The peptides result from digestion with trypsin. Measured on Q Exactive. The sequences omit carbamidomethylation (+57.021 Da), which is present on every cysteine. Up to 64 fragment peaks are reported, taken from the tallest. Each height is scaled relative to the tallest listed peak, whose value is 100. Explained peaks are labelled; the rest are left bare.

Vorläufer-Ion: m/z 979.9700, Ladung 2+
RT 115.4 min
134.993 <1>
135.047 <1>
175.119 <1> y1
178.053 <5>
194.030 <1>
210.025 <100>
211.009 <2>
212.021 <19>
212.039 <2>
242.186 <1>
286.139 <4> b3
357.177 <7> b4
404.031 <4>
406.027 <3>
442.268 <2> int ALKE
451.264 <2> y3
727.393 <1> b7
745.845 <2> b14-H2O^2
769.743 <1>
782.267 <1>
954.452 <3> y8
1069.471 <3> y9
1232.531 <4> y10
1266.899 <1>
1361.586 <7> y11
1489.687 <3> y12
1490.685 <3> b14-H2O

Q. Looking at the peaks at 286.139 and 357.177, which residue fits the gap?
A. The gap is 71.038, which matches alanine (A), residue mass 71.037.

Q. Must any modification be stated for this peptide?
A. No, none to report.

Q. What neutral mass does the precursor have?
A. 1957.925 Da, calculated as (m/z − 1.00728) × 2.

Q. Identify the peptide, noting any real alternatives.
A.
- GIDALKEYDSATEDIYR	99%

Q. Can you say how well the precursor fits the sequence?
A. The theoretical m/z is 979.9707, which gives an error of -0.7 ppm.

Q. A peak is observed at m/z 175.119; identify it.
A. It is y1 at m/z 175.119: the last residue (R), charge 1+.

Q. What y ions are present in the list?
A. y1, y3, y8, y9, y10, y11 and y12.

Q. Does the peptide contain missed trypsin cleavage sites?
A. The sequence shows 1: after K6.